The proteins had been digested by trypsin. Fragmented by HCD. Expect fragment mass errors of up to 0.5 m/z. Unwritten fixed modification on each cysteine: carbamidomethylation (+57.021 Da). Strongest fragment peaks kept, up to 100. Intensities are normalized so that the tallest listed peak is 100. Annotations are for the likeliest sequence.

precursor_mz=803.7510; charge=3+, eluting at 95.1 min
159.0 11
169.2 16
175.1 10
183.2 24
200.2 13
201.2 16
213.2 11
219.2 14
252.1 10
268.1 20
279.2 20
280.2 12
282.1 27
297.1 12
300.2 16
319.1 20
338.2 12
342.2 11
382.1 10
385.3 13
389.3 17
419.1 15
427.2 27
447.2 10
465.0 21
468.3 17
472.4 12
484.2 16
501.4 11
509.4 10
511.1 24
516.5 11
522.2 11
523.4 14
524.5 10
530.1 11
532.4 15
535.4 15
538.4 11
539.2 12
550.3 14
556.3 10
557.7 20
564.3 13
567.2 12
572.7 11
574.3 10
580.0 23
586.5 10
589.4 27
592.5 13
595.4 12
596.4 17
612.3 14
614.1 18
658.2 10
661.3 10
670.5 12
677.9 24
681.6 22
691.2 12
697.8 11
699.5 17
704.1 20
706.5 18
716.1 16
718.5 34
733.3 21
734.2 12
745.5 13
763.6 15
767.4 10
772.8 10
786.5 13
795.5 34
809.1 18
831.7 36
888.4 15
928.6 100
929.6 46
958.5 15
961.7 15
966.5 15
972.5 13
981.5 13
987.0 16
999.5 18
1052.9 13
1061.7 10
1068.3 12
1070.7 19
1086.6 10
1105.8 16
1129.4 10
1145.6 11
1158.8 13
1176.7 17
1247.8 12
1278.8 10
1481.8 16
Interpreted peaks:
- y1, 175.1
- y3, 319.1
- y7, 661.3
- y8, 718.5
- y9, 831.7
- y10, 928.6
- y12, 1070.7
- b2, 201.2
- b3, 300.2
- b5, 484.2
- b10, 961.7
- b12, 1176.7
- b13(2+), 670.5
- b15, 1481.8
- y4-NH3, 389.3
- b2-H2O, 183.2
- y11 or y21(2+), 999.5
- y10 iso1, 929.6
Peptide: VTVIATGFGDNTYAAPLGGVVSSGR (high, 99%)
Theoretical neutral mass: 2408.2336 Da
Matched intensity: 27%
Backbone bonds with an ion: 12 of 24
Protein match: Cell division protein FtsZ (ftsZ, Q9RWN5)
Protein positions: 301-325
Taxon: Deinococcus radiodurans
Precursor neutral mass: 2408.231 Da
Residues whose order the peaks leave open: V1-T2, I4-A5, T6-D10, N11-T12, G19-S22, S23-G24